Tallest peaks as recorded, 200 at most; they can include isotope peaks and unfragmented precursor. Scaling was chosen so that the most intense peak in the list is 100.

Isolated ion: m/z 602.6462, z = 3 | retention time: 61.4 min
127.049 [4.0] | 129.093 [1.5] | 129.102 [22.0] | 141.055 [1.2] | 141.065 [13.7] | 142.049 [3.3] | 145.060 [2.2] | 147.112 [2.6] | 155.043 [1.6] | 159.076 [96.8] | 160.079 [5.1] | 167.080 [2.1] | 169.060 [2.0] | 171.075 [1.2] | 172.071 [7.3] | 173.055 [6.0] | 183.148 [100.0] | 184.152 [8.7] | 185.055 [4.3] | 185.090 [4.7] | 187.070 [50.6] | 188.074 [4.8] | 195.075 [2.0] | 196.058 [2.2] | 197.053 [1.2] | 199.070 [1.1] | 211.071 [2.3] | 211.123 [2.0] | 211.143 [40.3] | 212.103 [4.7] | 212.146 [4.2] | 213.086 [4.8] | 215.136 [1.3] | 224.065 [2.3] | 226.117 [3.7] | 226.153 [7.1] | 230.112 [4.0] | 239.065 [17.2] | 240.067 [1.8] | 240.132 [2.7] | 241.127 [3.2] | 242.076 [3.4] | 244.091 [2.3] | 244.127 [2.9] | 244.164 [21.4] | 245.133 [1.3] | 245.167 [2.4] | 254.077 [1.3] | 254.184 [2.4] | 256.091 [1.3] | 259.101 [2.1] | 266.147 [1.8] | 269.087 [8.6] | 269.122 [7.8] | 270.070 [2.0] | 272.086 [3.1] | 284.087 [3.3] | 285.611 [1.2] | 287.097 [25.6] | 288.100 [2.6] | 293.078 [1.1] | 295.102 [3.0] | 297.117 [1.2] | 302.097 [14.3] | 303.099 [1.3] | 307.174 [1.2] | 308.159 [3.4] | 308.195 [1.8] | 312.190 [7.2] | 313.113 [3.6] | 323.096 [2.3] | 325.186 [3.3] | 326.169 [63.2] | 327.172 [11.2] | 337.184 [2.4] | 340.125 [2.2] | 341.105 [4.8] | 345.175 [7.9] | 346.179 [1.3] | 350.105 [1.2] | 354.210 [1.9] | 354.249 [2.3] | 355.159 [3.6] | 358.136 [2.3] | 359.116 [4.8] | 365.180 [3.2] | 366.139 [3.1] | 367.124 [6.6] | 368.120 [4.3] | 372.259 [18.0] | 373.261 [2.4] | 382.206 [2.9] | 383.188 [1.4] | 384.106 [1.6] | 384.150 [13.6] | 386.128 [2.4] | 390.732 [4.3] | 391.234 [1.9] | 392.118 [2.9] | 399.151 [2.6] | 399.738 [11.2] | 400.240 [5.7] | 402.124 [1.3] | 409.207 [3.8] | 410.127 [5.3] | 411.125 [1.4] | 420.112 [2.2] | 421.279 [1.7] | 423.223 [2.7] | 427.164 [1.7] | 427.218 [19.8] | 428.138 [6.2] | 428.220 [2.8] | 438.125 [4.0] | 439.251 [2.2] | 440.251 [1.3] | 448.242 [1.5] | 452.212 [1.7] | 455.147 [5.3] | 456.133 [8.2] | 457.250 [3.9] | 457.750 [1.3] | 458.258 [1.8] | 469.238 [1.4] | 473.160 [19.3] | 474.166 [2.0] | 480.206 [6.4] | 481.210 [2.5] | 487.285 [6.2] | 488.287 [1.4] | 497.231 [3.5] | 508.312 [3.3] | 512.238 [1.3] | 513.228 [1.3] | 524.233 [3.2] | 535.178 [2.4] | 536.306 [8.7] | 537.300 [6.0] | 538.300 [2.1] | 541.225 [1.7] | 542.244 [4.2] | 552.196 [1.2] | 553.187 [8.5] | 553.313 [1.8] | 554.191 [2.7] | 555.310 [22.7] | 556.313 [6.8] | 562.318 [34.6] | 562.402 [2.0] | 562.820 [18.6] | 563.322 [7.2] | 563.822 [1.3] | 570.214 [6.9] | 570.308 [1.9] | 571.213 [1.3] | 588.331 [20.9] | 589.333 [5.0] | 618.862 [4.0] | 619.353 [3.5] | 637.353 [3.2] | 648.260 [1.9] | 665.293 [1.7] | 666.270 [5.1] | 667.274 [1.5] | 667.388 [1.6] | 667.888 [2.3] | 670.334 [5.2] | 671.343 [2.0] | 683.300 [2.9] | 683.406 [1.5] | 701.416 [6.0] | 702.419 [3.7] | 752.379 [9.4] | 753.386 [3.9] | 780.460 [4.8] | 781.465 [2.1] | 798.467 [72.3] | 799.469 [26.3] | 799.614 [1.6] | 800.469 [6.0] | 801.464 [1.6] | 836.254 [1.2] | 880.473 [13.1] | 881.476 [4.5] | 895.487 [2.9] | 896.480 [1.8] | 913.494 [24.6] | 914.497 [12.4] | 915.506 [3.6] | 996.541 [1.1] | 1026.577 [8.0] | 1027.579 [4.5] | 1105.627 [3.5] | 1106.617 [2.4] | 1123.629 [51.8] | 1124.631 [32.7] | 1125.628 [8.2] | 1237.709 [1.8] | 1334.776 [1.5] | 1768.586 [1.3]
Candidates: {"DADGNPLPIDPLTDKPK": "high, 99%"}
PTMs: none
Molecular formula: C79H128N20O28
Theoretical neutral mass: 1804.9207 Da
Mass error: -2.2 ppm
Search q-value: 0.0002
Protein: Putative Nitrite oxidoreductase, cytochrome c containing membrane subunit (NITMOv2_3640, A0A0K2GHE3)
Protein positions: 288-304
Observed mass: 1804.917 Da
Stretches of unproven order: D1-A2
Annotation: 129.102 = y1-H2O | 145.060 = int. DG-CO | 147.112 = y1 | 159.076 = a2 | 160.079 = a2 isotope | 169.060 = b2-H2O | 172.071 = int. GN | 173.055 = int. DG | 183.148 = int. PL-CO | 184.152 = int. PL-CO isotope | 185.090 = int. DP-CO | 187.070 = b2 | 188.074 = b2 isotope | 211.143 = int. PL | 212.103 = int. NP | 212.146 = int. PL isotope | 213.086 = int. DP | 215.136 = int. LT | 226.153 = y2-H2O | 244.091 = int. ADG | 244.127 = int. DK | 244.164 = y2 | 245.167 = y2 isotope | 269.122 = int. GNP | 284.087 = b3-H2O | 287.097 = int. DGN | 288.100 = int. DGN isotope | 302.097 = b3 | 303.099 = b3 isotope | 308.195 = int. PLP | 312.190 = int. PLT | 325.186 = int. NPL | 326.169 = int. PID | 327.172 = int. PID isotope | 341.105 = b4-H2O | 345.175 = int. TDK | 346.179 = int. TDK isotope | 354.249 = y3-H2O | 358.136 = int. ADGN | 359.116 = b4 | 372.259 = y3 | 373.261 = y3 isotope | 382.206 = int. GNPL | 384.150 = int. DGNP | 390.732 = y7-H2O^2+ | 391.234 = y7-H2O^2+ isotope | 399.738 = y7^2+ | 400.240 = y7^2+ isotope | 421.279 = int. PLPI | 423.223 = int. PIDP | 427.218 = int. DPLT | 428.220 = int. DPLT isotope | 439.251 = int. LPID | 440.251 = int. LPID isotope | 448.242 = y8-H2O^2+ | 455.147 = b5-H2O | 456.133 = b5-NH3 | 457.250 = y8^2+ | 457.750 = y8^2+ isotope | 458.258 = int. LTDK | 473.160 = b5 | 474.166 = b5 isotope | 487.285 = y4 | 488.287 = y4 isotope | 536.306 = int. PLPID | 552.196 = b6-H2O | 553.187 = b6-NH3 | 553.313 = y10-H2O^2+ | 554.191 = b6-NH3 isotope | 555.310 = int. PLTDK | 556.313 = int. PLTDK isotope | 562.318 = y10^2+ | 562.820 = y10^2+ isotope | 563.322 = y10^2+ 2nd isotope | 563.822 = y10^2+ 3rd isotope | 570.214 = b6 | 571.213 = b6 isotope | 588.331 = y5 | 589.333 = y5 isotope | 618.862 = y11^2+ | 637.353 = int. PIDPLT | 666.270 = b7-NH3 | 667.274 = b7-NH3 isotope | 667.388 = y12^2+ | 667.888 = y12^2+ isotope | 683.300 = b7 | 683.406 = y6-H2O | 701.416 = y6 | 702.419 = y6 isotope | 780.460 = y7-H2O | 781.465 = y7-H2O isotope | 798.467 = y7 | 799.469 = y7 isotope | 800.469 = y7 2nd isotope | 895.487 = y8-H2O | 913.494 = y8 | 914.497 = y8 isotope | 915.506 = y8 2nd isotope | 1026.577 = y9 | 1027.579 = y9 isotope | 1105.627 = y10-H2O | 1123.629 = y10 | 1124.631 = y10 isotope | 1125.628 = y10 2nd isotope

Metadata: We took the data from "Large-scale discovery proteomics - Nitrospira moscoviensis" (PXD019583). The specimen is from Nitrospira moscoviensis. Deep discovery proteomics of the nitrite-oxidizing bacterium Nitrospira moscoviensis grown on nitrite in a membrane bioreactor, to confirm expression of a genome-scale metabolic model. A soluble/whole-cell protein digest was split into 8 high pH reversed-phase fractions, and a membrane protein fraction was digested with five protease schemes; each was injected in duplicate. Sample details: run type: fraction series; strain: M-1; genome: NZ_CP011801.1; material: cells; medium: NOB mineral salts medium with nitrite; setting: membrane bioreactor, steady state; extract: soluble protein fraction, high pH reversed-phase fractionated; fraction: high pH fraction 2. enzyme=trypsin. Acquisition instrument: Q Exactive.